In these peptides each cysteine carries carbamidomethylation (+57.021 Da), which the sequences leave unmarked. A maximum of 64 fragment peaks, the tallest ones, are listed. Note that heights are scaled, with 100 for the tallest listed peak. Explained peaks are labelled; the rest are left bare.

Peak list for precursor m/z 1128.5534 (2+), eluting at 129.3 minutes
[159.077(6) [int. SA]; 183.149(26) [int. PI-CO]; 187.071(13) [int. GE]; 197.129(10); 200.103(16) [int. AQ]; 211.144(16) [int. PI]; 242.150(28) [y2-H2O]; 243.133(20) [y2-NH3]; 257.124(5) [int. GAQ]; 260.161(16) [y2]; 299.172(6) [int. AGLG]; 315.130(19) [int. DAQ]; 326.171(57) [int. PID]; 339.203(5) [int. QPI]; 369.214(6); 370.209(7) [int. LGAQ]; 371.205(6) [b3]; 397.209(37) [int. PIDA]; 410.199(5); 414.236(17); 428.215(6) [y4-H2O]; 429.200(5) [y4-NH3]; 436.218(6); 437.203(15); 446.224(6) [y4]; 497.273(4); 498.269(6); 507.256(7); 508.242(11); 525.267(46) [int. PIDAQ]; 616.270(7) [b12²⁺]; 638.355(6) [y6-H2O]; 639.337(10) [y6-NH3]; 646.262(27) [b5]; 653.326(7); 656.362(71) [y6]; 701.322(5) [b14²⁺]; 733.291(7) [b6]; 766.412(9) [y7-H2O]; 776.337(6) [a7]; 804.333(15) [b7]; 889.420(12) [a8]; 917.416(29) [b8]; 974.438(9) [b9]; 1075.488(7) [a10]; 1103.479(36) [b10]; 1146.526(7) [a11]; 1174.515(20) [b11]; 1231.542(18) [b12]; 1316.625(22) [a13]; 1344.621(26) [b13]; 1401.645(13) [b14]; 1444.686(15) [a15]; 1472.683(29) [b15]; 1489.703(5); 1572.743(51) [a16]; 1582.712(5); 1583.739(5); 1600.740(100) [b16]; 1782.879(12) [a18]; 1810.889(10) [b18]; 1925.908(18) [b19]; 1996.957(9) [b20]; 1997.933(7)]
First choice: VDRCDSALGEAGLGAQPIDAQI - 99%
Modifications: only the fixed ones
Formula: C93H154N28O35S
Precursor mass error: +3.1 ppm
Intensity explained: 89%
Bonds covered: 16 of 21
Protein: CSD domain-containing protein (cey-2, P91306)
Residues: 246-267
Taxon: Caenorhabditis elegans
Neutral mass: 2255.092 Da
Order not shown by the fragments: V1-R3, C4-D5, P17-I18, Q21-I22

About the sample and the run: Organisms in this study: Caenorhabditis elegans and Homo sapiens. Protein digestion was performed with trypsin. Instrument used: Q Exactive HF. Fragmentation used: HCD.